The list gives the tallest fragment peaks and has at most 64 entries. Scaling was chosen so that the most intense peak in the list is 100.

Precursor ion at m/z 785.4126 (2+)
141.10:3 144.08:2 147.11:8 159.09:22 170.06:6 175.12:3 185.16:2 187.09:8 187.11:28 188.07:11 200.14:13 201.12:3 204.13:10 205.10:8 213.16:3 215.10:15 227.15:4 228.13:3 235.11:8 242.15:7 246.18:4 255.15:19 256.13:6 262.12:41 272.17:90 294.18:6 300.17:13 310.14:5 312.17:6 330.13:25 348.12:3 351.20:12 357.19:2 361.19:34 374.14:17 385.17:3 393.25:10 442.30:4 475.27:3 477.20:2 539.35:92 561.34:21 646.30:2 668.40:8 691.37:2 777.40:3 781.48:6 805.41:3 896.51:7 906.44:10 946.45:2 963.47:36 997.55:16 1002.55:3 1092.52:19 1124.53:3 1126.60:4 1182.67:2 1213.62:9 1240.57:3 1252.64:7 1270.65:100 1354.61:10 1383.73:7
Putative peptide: WIGSETDLEPPVVK
Reliability: high
Modified residues: none | Elemental formula: C72H112N16O23 | Matched intensity: 49% | Bonds covered: 12 of 13 | Protein's organism: Homo sapiens | Measured neutral mass: 1568.811 Da | Order not shown by the fragments: P11-V12
Annotation: 147.11 is y1+ | 159.09 is imm. W | 246.18 is y2+ | 272.17 is a2+ | 294.18 is int PPV | 300.17 is b2+ | 357.19 is b3+ | 393.25 is int PPVV | 442.30 is y4+ | 539.35 is y5+ | 668.40 is y6+ | 781.48 is y7+ | 896.51 is y8+ | 997.55 is y9+ | 1126.60 is y10+ | 1213.62 is y11+ | 1252.64 is y12-H2O+ | 1270.65 is y12+ | 1383.73 is y13+

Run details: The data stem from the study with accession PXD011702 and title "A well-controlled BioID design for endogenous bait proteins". The sample under study is from Homo sapiens. Experimental condition: strain: HCT116; material: cells; treatment: doxorubicin and biotin; dose: doxorubicin 1 µM; biotin 50 µM; time: 24 h; medium: McCoy's 5A with dialyzed FBS; extract: streptavidin enrichment of biotinylated proteins. Proteolysis was carried out with trypsin. Instrument for these spectra: Q Exactive. Fragment peaks have been charge-reduced to 1+ wherever their charge could be determined.